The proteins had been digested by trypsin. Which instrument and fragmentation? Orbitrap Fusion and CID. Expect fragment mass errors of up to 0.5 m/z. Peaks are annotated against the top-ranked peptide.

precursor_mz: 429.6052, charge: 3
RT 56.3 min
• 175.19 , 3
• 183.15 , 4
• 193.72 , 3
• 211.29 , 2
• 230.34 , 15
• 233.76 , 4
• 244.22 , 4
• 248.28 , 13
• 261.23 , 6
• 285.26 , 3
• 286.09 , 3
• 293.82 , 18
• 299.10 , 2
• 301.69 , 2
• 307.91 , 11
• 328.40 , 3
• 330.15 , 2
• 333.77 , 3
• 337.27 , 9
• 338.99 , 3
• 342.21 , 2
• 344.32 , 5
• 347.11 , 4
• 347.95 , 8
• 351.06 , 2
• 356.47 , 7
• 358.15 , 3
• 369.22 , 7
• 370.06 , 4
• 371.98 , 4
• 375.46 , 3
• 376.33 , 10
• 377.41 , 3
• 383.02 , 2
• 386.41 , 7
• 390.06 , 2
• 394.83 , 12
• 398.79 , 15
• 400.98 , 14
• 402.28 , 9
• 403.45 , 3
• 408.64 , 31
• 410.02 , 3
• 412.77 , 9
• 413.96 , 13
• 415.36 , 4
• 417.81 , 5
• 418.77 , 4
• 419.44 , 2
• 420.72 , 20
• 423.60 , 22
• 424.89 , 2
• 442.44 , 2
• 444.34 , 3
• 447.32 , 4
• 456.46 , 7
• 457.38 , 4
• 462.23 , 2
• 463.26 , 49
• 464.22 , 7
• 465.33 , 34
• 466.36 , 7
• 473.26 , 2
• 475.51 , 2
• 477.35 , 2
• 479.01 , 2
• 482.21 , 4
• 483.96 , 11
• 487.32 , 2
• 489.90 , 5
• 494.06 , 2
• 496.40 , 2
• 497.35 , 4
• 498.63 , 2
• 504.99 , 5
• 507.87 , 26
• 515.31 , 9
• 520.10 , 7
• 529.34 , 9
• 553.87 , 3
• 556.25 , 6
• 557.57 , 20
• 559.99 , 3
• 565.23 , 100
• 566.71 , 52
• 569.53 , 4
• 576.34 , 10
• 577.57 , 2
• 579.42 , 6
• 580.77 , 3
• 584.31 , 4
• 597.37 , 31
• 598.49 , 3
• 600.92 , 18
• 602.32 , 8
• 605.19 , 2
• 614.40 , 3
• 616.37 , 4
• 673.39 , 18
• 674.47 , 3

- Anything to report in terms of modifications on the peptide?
  Yes (a TMT 6/10/11-plex tag on the N-terminus and a TMT 6/10/11-plex tag on K7).

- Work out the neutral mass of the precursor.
  First m/z − 1.00728, then × 3: 1285.794 Da.

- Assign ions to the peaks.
  376.33 y1 +K(+229.16); 463.26 y2 +S; 576.34 y3 +L; 673.39 y4 +P; 337.27 y4^2; 614.40 b3 +(+229.16)-RPM; 307.91 b3^2; 412.77 b5^2 +PL; 465.33 b2-H2O; 597.37 b3-NH3; 423.60 parent-H2O^3; 377.41 y1 iso1; 464.22 y2 iso1; 466.36 b2-H2O iso1; 598.49 b3-NH3 iso1; 674.47 y4 iso1

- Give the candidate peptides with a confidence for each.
  (+229.16)-RPMPLSK(+229.16)
Confidence: 0.98